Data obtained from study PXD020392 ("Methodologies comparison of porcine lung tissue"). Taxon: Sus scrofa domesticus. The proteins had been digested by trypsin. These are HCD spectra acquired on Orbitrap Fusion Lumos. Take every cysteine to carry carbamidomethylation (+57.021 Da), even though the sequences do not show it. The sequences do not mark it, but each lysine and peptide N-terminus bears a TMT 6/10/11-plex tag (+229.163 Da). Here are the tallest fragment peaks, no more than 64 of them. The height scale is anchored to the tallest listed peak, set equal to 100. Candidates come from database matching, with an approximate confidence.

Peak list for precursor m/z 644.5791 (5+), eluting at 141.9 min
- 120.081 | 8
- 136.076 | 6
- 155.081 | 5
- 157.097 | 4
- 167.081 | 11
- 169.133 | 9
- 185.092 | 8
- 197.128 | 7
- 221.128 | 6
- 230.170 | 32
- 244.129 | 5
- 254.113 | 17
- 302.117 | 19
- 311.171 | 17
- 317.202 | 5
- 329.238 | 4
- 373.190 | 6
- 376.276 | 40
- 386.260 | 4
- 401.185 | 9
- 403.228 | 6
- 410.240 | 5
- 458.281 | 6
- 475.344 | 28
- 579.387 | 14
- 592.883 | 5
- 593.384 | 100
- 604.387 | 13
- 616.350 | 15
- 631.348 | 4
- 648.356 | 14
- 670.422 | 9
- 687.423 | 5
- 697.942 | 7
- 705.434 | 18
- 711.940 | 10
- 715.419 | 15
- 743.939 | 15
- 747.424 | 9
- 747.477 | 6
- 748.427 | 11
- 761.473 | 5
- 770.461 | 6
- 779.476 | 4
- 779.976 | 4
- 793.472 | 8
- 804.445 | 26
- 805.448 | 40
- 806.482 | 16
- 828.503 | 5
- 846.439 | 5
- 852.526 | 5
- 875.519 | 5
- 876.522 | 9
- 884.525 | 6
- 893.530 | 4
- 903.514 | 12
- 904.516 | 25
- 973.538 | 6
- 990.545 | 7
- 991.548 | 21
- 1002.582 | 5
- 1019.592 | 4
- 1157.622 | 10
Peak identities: 376.276 -> y1+ +K, 475.344 -> y2+ +V, 604.387 -> y3+ +E, 705.434 -> y4+ +T, 806.482 -> y5+ +T, 1019.592 -> y7+ +NV, 329.238 -> b1+ +V, 458.281 -> b2+ +E, 616.350 -> b4+ +TG, 715.419 -> b5+ +V, 828.503 -> b6+ +L, 593.384 -> b7++ +K, 670.422 -> b9++ +PG, 743.939 -> b10++ +M(+15.99), 793.472 -> b11++ +V, 893.530 -> b13++ +VT, 1002.582 -> b15++ +FA, 687.423 -> y4-H2O+, 884.525 -> b13-H2O++, 155.081 -> internal-PG, 157.097 -> internal-GV, 169.133 -> internal-PV-CO, 197.128 -> internal-PV, 302.117 -> internal-PGM(+15.99), 311.171 -> internal-PVN, 401.185 -> internal-PGM(+15.99)V, 410.240 -> internal-PVNV, 120.081 -> immonium F, 230.170 -> tag ion
Peptide call: VETGVLKPGM(+15.99)VVTFAPVNVTTEVK - firm
PTMs: oxidation on M10
Error: -0.4 ppm